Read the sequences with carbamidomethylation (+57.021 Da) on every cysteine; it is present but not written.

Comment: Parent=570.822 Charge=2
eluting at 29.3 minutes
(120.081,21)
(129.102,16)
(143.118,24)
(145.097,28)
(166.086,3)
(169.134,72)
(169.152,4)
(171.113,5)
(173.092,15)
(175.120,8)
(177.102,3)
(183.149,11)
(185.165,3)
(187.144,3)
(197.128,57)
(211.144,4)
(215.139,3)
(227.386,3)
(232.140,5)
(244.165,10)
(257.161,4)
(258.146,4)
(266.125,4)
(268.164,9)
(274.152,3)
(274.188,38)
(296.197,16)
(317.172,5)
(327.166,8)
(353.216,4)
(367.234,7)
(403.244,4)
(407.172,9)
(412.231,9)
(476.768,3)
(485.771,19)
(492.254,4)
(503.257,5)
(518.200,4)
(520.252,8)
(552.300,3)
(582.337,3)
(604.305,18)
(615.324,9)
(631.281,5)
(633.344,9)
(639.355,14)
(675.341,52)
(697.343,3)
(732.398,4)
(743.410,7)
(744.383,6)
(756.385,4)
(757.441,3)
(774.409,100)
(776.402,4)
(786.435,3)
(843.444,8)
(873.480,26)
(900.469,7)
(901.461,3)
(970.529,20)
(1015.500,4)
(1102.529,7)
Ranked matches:
1. GLPVVATNDVR, 99%
Molecular formula: C49H85N15O16
Protein: DNA polymerase III subunit alpha (dnaE, Q8X8X5)
Protein positions: 193-203
Protein's organism: Escherichia coli
Order not fixed by the main ion series: G1-L2, N8-D9
Peak identities:
a2 143.118
AT-CO internal 145.097
PV-CO internal 169.134
b2 171.113
AT internal 173.092
y1 175.120
LP-CO internal 183.149
PV internal 197.128
LP internal 211.144
y2-NH3 257.161
b3 268.164
y2 274.188
PVV internal 296.197
b4 367.234
y9-H2O(2+) 476.768
y9(2+) 485.771
y4 503.257
y5 604.305
y6 675.341
y7 774.409
y8 873.480
y9 970.529

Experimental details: Species listed for the study: Escherichia coli and Saccharomyces cerevisiae. The sample: material: recombinant Trx-Pol32 RBM (aa 248-264) fusion protein expressed in E. coli; treatment: in vitro kinase reaction with TAP-tagged Rim11. The peptides result from digestion with trypsin. Fragmentation by HCD; spectra measured on Orbitrap Exploris 480.